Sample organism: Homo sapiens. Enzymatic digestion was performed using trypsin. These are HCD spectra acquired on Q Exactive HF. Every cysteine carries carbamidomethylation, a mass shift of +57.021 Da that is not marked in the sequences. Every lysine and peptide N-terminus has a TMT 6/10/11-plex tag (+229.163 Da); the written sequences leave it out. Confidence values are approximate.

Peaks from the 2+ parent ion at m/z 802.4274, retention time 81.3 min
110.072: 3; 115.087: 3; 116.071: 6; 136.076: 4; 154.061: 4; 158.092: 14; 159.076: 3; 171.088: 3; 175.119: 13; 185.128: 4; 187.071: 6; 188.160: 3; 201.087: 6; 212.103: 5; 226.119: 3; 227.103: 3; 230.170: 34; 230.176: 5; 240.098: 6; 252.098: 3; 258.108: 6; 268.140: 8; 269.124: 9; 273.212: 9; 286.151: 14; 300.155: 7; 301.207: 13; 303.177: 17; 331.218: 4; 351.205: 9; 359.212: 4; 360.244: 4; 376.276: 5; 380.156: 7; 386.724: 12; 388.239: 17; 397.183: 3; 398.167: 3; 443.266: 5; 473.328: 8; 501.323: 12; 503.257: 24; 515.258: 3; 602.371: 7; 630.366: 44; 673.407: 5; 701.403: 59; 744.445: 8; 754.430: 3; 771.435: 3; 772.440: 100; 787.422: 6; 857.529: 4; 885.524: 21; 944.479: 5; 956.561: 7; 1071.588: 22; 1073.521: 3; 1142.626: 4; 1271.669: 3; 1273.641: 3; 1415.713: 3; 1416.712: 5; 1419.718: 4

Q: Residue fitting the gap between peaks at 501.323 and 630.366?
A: The spacing of 129.043 matches glutamate (E), whose residue mass is 129.043.

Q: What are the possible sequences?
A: ASLETAIADAEQR - strong, 95%

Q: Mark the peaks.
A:
175.119 → y(1)
303.177 → y(2)
503.257 → y(4)
301.207 → b(1)
388.239 → b(2)
501.323 → b(3)
630.366 → b(4)
158.092 → y(1)-NH3
286.151 → y(2)-NH3
273.212 → a(1)
360.244 → a(2)
473.328 → a(3)
602.371 → a(4)
258.108 → int. ADA
300.155 → int. IAD
230.170 → cleaved tag

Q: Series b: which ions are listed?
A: b1, b2, b3 and b4.

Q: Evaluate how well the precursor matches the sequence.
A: With a calculated m/z of 802.4281, the error comes to -0.8 ppm.

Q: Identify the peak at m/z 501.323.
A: m/z 501.323 is assigned as b(3), that is, the first 3 residues (ASL), charge 1+.

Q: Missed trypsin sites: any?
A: Count: 0.